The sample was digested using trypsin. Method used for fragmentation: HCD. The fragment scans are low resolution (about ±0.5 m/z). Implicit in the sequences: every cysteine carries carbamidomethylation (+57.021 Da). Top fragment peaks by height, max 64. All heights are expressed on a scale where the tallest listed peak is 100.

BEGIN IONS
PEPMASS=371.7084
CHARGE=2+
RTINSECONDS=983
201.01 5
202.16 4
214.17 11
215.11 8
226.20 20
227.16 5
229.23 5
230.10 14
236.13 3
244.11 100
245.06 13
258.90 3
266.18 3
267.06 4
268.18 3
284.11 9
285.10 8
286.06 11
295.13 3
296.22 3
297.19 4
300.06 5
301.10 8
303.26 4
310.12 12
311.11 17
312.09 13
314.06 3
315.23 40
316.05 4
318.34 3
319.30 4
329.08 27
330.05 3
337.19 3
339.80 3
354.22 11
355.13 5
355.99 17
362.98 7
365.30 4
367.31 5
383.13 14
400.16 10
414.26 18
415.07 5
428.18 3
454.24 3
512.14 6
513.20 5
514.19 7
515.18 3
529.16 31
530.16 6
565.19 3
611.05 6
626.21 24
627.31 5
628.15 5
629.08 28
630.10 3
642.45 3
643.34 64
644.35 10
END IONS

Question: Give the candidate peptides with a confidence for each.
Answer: VNDVAPK (prob. 99%)

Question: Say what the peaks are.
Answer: y2 = 244.11; y6 = 643.34; y3 = 315.23; y5 = 529.16; b3 = 329.08; y2-H2O = 226.20; y4 = 414.26; b3-H2O = 311.11; b2 = 214.17; y6 isotope = 644.35; a3 = 301.10; y5 isotope = 530.16; y4 isotope = 415.07; y3-H2O = 297.19; b4 = 428.18

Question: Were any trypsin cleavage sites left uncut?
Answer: None present.

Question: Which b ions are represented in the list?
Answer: b2, b3 and b4.

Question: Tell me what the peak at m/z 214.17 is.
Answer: The ion at m/z 214.17 is b2, corresponding to the first 2 residues (VN), charge 1+.

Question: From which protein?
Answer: Oligosaccharides import ATP-binding protein MsmX (msmX, P94360), residues 68 to 74.